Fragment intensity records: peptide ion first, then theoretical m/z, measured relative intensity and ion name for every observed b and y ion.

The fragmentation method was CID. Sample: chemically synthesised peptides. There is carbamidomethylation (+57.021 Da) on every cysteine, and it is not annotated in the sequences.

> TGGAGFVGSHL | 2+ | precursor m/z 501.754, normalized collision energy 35
159.076 80 b2
216.098 210 b3
269.161 120 y2
287.135 240 b4
330.179 10 y6^2+
344.156 70 b5
356.193 100 y3
358.690 10 y7^2+
413.214 719 y4
422.719 170 y9^2+
436.206 350 b10^2+
451.230 80 y10^2+
491.225 160 b6
512.283 589 y5
590.293 260 b7
647.315 260 b8
659.351 290 y6
716.373 999 y7
734.347 20 b9
787.410 120 y8
844.431 270 y9
871.406 90 b10
901.453 60 y10

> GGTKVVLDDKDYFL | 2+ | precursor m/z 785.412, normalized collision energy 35
279.170 100 y2
328.211 10 b7^2+
344.193 60 b4
385.724 30 b8^2+
442.234 60 y3
443.261 290 b5
458.208 40 y7^2+
507.285 20 b10^2+
514.750 70 y8^2+
542.330 470 b6
557.261 80 y4
564.285 80 y9^2+
613.819 50 y10^2+
646.330 390 b12^2+
655.414 559 b7
677.866 90 y11^2+
685.356 200 y5
719.864 999 b13^2+
728.390 270 y12^2+
756.901 190 y13^2+
770.441 460 b8
800.383 210 y6
885.468 270 b9
915.409 290 y7
1013.563 170 b10
1028.494 340 y8
1127.562 380 y9
1128.589 470 b11
1226.630 190 y10
1291.653 250 b12

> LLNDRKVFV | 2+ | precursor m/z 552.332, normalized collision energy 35
227.175 220 b2
246.663 90 y4^2+
265.155 549 y2
324.713 30 y5^2+
341.218 40 b3
364.223 30 y3
370.724 30 b6^2+
420.259 639 b7^2+
439.248 519 y7^2+
456.245 210 b4
492.318 50 y4
493.793 999 b8^2+
495.790 480 y8^2+
612.346 80 b5
648.419 430 y5
740.441 370 b6
763.446 110 y6
839.510 799 b7
877.489 509 y7
986.578 20 b8
990.573 20 y8

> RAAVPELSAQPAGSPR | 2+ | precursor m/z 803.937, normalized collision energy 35
272.172 74 y2
299.183 63 b3
359.204 32 y3
398.251 242 b4
412.735 11 b8^2+
416.225 53 y4
487.262 21 y5
495.304 32 b5
512.283 21 b10^2+
556.788 11 y11^2+
560.809 32 b11^2+
584.315 326 y6
596.328 158 b12^2+
605.315 53 y12^2+
624.346 589 b6
654.849 21 y13^2+
668.354 32 b14^2+
690.367 11 y14^2+
712.374 126 y7
716.881 11 b15^2+
725.886 21 y15^2+
737.430 137 b7
783.411 147 y8
824.462 84 b8
870.443 168 y9
895.500 168 b9
983.527 810 y10
1023.558 894 b10
1112.569 53 y11
1120.611 21 b11
1191.648 168 b12
1209.622 999 y12
1248.670 116 b13
1308.691 126 y13
1335.702 284 b14
1379.728 147 y14
1432.754 84 b15
1450.765 389 y15

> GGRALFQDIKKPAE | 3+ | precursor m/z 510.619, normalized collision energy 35
148.060 20 y1
219.098 30 y2
228.140 20 b5^2+
271.151 40 b3
286.674 50 y5^2+
301.674 90 b6^2+
316.150 220 y3
342.188 50 b4
343.216 999 y6^2+
365.703 60 b7^2+
400.729 100 y7^2+
423.217 220 b8^2+
444.245 370 y4
455.272 370 b5
464.759 70 y8^2+
479.759 60 b9^2+
538.293 160 y9^2+
543.806 20 b10^2+
572.340 629 y5
594.835 40 y10^2+
602.341 380 b6
607.854 170 b11^2+
630.353 100 y11^2+
656.380 70 b12^2+
685.424 130 y6
691.899 480 b13^2+
708.404 20 y12^2+
730.399 130 b7
800.451 240 y7
845.426 839 b8
928.510 20 y8
958.510 110 b9
1086.605 30 b10

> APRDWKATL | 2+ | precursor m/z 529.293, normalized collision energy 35
169.097 10 b2
233.150 190 y2
304.187 30 y3
325.198 20 b3
377.703 170 b6^2+
413.222 539 b7^2+
432.282 60 y4
440.225 410 b4
445.248 40 y7^2+
463.746 999 b8^2+
493.775 70 y8^2+
618.361 170 y5
626.305 140 b5
733.388 20 y6
754.399 480 b6
825.437 340 b7

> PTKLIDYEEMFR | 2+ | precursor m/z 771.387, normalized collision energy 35
322.187 30 y2
327.203 170 b3
440.287 330 b4
453.228 90 y3
545.277 10 b9^2+
553.371 280 b5
582.270 140 y4
668.398 569 b6
672.337 819 y10^2+
711.313 150 y5
722.861 280 y11^2+
831.461 80 b7
874.376 859 y6
960.504 90 b8
989.403 999 y7
1089.546 60 b9
1102.487 949 y8
1215.571 500 y9
1220.587 40 b10
1343.666 50 y10
1367.655 60 b11
1444.714 10 y11

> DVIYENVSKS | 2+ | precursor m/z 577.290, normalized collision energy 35
215.103 90 b2
234.145 30 y2
321.177 40 y3
328.187 110 b3
470.243 70 y8^2+
491.250 50 b4
524.769 999 b9^2+
534.288 20 y5
620.293 80 b5
663.331 50 y6
734.336 40 b6
826.394 180 y7
833.404 150 b7
920.436 230 b8
939.478 160 y8
1048.531 130 b9

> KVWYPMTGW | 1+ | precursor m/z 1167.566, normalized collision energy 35
363.166 50 y3
414.250 10 b3
494.207 20 y4
577.313 400 b4
591.260 999 y5
674.366 20 b5
754.323 490 y6
805.407 150 b6
906.454 390 b7
940.402 160 y7
963.476 330 b8
1039.471 20 y8

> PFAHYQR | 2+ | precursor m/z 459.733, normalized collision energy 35
175.119 110 y1
227.116 30 b4^2+
245.128 320 b2
302.154 140 y4^2+
303.178 160 y2
316.166 200 b3
337.672 280 y5^2+
372.677 70 b6^2+
411.206 470 y6^2+
453.224 579 b4
466.241 330 y3
603.300 470 y4
616.288 120 b5
674.337 999 y5
744.346 70 b6
821.405 160 y6

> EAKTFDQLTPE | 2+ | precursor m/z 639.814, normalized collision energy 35
245.113 599 y2
346.161 100 y3
346.666 20 b6^2+
430.230 10 b4
459.245 40 y4
467.237 10 b8^2+
517.761 20 b9^2+
539.774 40 y9^2+
566.288 140 b10^2+
575.293 50 y10^2+
577.298 30 b5
587.304 30 y5
692.325 40 b6
702.330 30 y6
820.384 40 b7
849.399 20 y7
933.468 110 b8
950.447 30 y8
1034.515 999 b9
1131.568 40 b10